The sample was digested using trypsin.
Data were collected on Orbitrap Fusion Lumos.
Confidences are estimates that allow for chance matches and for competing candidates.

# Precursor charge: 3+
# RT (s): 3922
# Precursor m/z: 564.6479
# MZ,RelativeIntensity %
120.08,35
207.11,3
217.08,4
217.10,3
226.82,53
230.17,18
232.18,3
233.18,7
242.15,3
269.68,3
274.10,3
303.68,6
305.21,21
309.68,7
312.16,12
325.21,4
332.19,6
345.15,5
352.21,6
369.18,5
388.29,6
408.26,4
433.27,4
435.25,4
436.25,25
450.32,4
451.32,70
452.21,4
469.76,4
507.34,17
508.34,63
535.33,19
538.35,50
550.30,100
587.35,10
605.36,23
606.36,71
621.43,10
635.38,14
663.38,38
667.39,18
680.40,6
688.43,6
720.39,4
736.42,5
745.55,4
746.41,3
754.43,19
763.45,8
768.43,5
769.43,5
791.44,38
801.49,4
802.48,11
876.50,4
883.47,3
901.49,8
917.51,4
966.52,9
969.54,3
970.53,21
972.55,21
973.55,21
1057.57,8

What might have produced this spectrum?
[+304.2071]-MNLQFSESK[+304.2071] (prob. 0.99)

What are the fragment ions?
451.32 -> y1, 538.35 -> y2, 269.68 -> y2^2+, 667.39 -> y3, 754.43 -> y4, 901.49 -> y5, 436.25 -> b1, 550.30 -> b2, 663.38 -> b3, 791.44 -> b4, 736.42 -> y4-18, 408.26 -> a1, 635.38 -> a3, 763.45 -> a4, 217.08 -> internal-SE, 242.15 -> internal-LQ, 120.08 -> F immonium, 305.21 -> cleaved tag

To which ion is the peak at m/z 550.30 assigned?
Ion: b2. m/z: 550.30. Corresponds to the first 2 residues (MN), charge 1+.

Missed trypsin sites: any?
The peptide contains none.